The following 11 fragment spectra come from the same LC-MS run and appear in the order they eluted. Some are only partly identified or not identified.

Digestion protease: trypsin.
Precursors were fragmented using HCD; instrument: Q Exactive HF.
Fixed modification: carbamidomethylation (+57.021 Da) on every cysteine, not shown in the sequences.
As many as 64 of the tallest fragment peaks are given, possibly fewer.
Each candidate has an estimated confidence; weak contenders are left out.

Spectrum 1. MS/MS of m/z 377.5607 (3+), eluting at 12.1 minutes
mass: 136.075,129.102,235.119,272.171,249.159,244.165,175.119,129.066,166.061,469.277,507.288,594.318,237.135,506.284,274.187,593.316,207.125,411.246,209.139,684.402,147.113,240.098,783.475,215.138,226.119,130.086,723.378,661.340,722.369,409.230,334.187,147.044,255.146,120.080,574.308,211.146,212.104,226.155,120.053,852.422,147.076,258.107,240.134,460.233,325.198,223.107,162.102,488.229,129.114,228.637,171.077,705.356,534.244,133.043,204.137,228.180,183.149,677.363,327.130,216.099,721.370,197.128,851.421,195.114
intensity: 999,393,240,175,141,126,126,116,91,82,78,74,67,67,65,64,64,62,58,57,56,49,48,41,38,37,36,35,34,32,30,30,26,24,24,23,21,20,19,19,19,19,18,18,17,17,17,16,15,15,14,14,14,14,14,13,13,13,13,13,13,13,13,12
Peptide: IPHVSKPQPK 90%
Precursor mass error: -0.4 ppm; Explained intensity: 21%; Bond coverage: 6 of 9
Annotation: 129.102 = y1-H2O+, 244.165 = y2+, 469.277 = y4+, 684.402 = y6+, 147.113 = y1+, 783.475 = y7+, 130.086 = y1-NH3+, 334.187 = y6-NH3++, 211.146 = b2+, 226.155 = y2-H2O+, 183.149 = a2+
Looks chimeric with: YIEQSPHPR (3+, m/z 376.19): 175.119 = y1+, 272.171 = y2+, 409.230 = y3+, 506.284 = y4+, 593.316 = y5+, 721.370 = y6+

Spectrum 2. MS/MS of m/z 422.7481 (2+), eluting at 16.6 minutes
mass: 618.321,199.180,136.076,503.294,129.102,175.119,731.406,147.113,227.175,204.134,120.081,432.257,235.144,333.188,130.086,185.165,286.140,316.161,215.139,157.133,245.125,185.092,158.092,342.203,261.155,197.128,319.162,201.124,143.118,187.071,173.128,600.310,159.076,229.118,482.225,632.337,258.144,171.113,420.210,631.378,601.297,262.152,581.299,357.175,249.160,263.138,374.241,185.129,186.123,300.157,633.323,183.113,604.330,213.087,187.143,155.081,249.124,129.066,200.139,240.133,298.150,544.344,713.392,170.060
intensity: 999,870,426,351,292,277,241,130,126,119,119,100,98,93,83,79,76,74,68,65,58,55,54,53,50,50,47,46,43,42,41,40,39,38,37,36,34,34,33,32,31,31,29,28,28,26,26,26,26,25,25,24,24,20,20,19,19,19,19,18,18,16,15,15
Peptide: IIDAVASR 99%
Precursor mass error: +0.3 ppm; Explained intensity: 63%; Bond coverage: 7 of 7
Annotation: 618.321 = y6+, 199.180 = a2+, 503.294 = y5+, 175.119 = y1+, 731.406 = y7+, 227.175 = b2+, 432.257 = y4+, 333.188 = y3+, 286.140 = DAV internal, 316.161 = y3-NH3+, 245.125 = y2-NH3+, 158.092 = y1-NH3+, 342.203 = b3+, 201.124 = ID-CO internal, 143.118 = AV-CO internal, 187.071 = DA internal, 600.310 = y6-H2O+, 159.076 = AS internal, 229.118 = ID internal, 258.144 = VAS internal, 171.113 = AV internal, 601.297 = y6-NH3+, 262.152 = y2+, 357.175 = DAVA internal, 300.157 = IDA internal, 240.133 = VAS-H2O internal, 713.392 = y7-H2O+

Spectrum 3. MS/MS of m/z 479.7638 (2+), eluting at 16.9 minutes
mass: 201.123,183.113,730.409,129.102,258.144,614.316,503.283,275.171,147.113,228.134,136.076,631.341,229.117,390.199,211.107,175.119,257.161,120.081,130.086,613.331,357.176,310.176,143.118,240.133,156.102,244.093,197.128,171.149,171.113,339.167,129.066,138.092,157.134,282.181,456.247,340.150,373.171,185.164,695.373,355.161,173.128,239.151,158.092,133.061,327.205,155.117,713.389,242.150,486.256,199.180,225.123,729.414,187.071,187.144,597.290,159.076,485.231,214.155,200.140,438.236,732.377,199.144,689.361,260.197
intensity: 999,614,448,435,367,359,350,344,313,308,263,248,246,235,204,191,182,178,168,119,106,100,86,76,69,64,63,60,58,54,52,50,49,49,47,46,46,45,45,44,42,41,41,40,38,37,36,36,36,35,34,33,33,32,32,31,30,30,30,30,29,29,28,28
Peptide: EVVQLDQK 98%
Precursor mass error: -0.1 ppm; Explained intensity: 70%; Bond coverage: 6 of 7
Annotation: 201.123 = a2+, 730.409 = y6+, 129.102 = y1-H2O+, 258.144 = y2-NH3+, 614.316 = y5-NH3+, 503.283 = y4+, 275.171 = y2+, 147.113 = y1+, 228.134 = VQ internal, 631.341 = y5+, 229.117 = b2+, 390.199 = y3+, 211.107 = b2-H2O+, 257.161 = y2-H2O+, 130.086 = y1-NH3+, 613.331 = y5-H2O+, 357.176 = QLD internal, 310.176 = b3-H2O+, 244.093 = DQ internal, 171.149 = VV-CO internal, 456.247 = b4+, 373.171 = y3-NH3+, 327.205 = VVQ internal, 713.389 = y6-NH3+, 242.150 = QL internal, 486.256 = y4-NH3+, 214.155 = QL-CO internal, 200.140 = VQ-CO internal, 438.236 = b4-H2O+, 199.144 = VV internal

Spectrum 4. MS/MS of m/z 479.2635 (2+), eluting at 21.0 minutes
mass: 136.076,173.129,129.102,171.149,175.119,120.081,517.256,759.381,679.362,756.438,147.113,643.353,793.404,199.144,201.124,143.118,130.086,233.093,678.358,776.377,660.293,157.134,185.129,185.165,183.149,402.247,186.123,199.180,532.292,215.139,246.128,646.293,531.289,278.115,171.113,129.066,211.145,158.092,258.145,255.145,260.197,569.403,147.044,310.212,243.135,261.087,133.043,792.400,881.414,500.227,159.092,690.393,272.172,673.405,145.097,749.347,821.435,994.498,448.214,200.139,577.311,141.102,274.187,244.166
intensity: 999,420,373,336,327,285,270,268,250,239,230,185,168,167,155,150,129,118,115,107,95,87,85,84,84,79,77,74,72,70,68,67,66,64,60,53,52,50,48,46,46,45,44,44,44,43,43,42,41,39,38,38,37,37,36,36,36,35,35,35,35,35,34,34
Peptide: VVLEPMNR 75%
Annotation: 171.149 = a2+, 175.119 = y1+, 517.256 = y4+, 759.381 = y6+, 199.144 = b2+, 646.293 = y5+, 158.092 = y1-NH3+, 500.227 = y4-NH3+

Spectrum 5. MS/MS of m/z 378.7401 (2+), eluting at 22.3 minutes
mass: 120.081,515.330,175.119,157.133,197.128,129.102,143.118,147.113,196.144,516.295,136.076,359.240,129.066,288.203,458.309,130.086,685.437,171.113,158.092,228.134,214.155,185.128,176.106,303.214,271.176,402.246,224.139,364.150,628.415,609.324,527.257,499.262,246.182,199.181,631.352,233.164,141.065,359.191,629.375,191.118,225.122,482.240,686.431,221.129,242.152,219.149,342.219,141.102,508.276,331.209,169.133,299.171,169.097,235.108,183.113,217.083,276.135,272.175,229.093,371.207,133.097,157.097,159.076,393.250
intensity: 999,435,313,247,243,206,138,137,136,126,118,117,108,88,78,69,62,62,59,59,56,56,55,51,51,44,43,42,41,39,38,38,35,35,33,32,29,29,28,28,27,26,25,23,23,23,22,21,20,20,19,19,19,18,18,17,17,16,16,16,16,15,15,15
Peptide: AGLGVAIR 99%
Precursor mass error: +0.4 ppm; Explained intensity: 31%; Bond coverage: 7 of 7
Annotation: 515.330 = y5+, 175.119 = y1+, 359.240 = y3+, 129.066 = b2+, 288.203 = y2+, 458.309 = y4+, 685.437 = y7+, 158.092 = y1-NH3+, 228.134 = GLG internal, 214.155 = a3+, 271.176 = y2-NH3+, 224.139 = b3-H2O+, 628.415 = y6+, 242.152 = b3+, 299.171 = b4+

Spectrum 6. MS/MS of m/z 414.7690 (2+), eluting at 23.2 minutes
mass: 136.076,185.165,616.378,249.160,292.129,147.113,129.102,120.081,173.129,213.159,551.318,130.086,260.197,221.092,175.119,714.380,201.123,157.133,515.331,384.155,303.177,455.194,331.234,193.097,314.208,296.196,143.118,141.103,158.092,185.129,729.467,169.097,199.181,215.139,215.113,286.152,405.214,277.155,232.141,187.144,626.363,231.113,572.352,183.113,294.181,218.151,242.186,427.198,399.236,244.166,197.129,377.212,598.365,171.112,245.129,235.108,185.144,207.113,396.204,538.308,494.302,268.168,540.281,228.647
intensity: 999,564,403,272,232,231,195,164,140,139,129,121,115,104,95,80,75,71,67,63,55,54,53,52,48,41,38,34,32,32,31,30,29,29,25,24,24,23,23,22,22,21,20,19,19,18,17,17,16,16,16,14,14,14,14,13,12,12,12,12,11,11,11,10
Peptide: VITVLAGR 95%
Precursor mass error: +0.7 ppm; Explained intensity: 30%; Bond coverage: 6 of 7
Annotation: 185.165 = a2+, 616.378 = y6+, 213.159 = b2+, 175.119 = y1+, 515.331 = y5+, 303.177 = y3+, 314.208 = b3+, 296.196 = b3-H2O+, 158.092 = y1-NH3+, 729.467 = y7+, 215.113 = y2-NH3+, 286.152 = y3-NH3+, 232.141 = y2+, 399.236 = y4-NH3+, 598.365 = y6-H2O+
Looks chimeric with: LYGYAIK (2+, m/z 414.24): 147.113 = y1+, 260.197 = y2+, 277.155 = b2+, 331.234 = y3+, 494.302 = y4+, 551.318 = y5+, 714.380 = y6+

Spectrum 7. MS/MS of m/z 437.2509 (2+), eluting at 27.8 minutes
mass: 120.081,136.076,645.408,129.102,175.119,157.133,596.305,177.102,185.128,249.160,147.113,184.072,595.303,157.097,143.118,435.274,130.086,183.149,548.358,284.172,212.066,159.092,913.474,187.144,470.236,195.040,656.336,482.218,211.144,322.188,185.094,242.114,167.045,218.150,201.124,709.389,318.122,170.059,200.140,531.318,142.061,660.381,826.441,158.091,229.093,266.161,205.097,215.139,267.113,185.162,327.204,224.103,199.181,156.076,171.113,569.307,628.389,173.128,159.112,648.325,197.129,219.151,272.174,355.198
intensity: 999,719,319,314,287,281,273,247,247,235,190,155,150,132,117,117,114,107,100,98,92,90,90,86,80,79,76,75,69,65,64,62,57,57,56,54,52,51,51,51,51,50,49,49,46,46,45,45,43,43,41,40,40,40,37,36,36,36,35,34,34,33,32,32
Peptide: NNPLLFR 85%
Precursor mass error: +0.5 ppm; Explained intensity: 28%; Bond coverage: 5 of 6
Annotation: 120.081 = imm. F, 645.408 = y5+, 175.119 = y1+, 435.274 = y3+, 548.358 = y4+, 212.066 = b2-NH3+, 322.188 = y2+, 158.091 = y1-NH3+, 229.093 = b2+, 628.389 = y5-NH3+

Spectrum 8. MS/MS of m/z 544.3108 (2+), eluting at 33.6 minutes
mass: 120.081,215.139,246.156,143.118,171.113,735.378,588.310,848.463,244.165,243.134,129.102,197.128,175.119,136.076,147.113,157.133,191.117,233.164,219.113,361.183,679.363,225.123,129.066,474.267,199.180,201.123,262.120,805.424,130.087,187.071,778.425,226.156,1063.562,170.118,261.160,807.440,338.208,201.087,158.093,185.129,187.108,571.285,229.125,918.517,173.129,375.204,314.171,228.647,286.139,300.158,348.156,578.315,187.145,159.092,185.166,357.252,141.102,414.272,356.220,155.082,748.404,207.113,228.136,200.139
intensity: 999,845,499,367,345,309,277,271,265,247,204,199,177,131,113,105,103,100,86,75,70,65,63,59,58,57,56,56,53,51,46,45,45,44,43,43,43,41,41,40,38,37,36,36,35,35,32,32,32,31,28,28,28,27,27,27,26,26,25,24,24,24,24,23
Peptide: VALGDAFGLPK 75%
Annotation: 120.081 = imm. F, 143.118 = a2+, 171.113 = b2+, 244.165 = y2+, 129.102 = y1-H2O+, 147.113 = y1+, 130.087 = y1-NH3+, 226.156 = y2-H2O+, 286.139 = LGD internal, 357.252 = y3+, 414.272 = y4+

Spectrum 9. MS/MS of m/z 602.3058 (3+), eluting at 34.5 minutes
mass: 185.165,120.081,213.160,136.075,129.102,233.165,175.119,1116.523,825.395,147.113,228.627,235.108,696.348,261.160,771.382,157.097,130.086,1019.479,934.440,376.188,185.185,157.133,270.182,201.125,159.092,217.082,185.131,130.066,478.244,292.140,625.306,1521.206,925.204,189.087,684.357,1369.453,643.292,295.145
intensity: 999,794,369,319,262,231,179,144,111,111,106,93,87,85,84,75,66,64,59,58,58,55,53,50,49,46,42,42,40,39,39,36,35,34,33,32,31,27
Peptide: IVFLDTPGHEAFTAMR 98%
Precursor mass error: -1.2 ppm; Explained intensity: 66%; Bond coverage: 8 of 15
Annotation: 185.165 = a2+, 120.081 = imm. F, 213.160 = b2+, 233.165 = FL-CO internal, 175.119 = y1+, 1116.523 = y10+, 825.395 = y7+, 696.348 = y6+, 261.160 = FL internal, 1019.479 = y9+, 376.188 = FLD internal, 217.082 = DT internal, 478.244 = y4+, 292.140 = PGH internal, 625.306 = y5+, 189.087 = DT-CO internal

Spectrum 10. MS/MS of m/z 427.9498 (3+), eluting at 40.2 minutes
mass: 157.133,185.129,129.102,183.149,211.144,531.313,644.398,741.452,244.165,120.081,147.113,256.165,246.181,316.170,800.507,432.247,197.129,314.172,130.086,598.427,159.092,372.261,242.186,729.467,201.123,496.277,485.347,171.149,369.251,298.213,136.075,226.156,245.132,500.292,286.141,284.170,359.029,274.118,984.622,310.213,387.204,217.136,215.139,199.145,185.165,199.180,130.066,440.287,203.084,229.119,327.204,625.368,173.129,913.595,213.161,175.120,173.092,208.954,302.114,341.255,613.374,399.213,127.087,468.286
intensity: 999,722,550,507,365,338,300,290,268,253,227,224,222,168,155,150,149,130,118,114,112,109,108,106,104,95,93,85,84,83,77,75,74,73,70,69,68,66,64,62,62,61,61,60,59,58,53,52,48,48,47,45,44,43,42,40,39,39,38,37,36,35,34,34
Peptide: IAIAIAMLLKPK 99%
Precursor mass error: +1.7 ppm; Explained intensity: 48%; Bond coverage: 10 of 11
Annotation: 157.133 = a2+, 185.129 = b2+, 129.102 = y1-H2O+, 244.165 = y2+, 147.113 = y1+, 256.165 = AIA internal, 316.170 = IAM internal, 800.507 = y7+, 130.086 = y1-NH3+, 598.427 = y5+, 372.261 = y3+, 729.467 = y6+, 485.347 = y4+, 369.251 = b4+, 298.213 = b3+, 226.156 = y2-H2O+, 984.622 = y9+, 387.204 = AIAM internal, 913.595 = y8+, 341.255 = a4+

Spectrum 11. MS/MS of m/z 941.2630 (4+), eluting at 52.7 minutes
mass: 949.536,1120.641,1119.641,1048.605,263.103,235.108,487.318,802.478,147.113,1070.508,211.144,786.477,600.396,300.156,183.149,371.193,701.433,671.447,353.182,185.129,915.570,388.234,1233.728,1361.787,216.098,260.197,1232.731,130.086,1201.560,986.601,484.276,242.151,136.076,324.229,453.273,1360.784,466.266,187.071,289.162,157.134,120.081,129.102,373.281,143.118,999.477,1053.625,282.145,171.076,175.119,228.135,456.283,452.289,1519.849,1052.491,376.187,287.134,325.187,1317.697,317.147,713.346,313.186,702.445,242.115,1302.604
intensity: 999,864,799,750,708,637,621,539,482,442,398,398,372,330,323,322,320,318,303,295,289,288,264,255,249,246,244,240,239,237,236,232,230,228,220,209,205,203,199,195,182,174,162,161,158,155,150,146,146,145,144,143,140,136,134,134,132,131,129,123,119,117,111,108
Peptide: DFLPILEPAAQSGRPLLVIAEDVDSEALTTLVVNR 90%
Precursor mass error: -0.6 ppm; Explained intensity: 25%; Bond coverage: 10 of 34
Annotation: 263.103 = b2+, 235.108 = a2+, 802.478 = y7+, 701.433 = y6+, 915.570 = y8+, 388.234 = y3+, 986.601 = y9+, 324.229 = LPI internal, 453.273 = PILE internal, 289.162 = y2+, 120.081 = imm. F, 175.119 = y1+, 376.187 = b3+, 287.134 = AQS internal, 1317.697 = y12+, 313.186 = VVN internal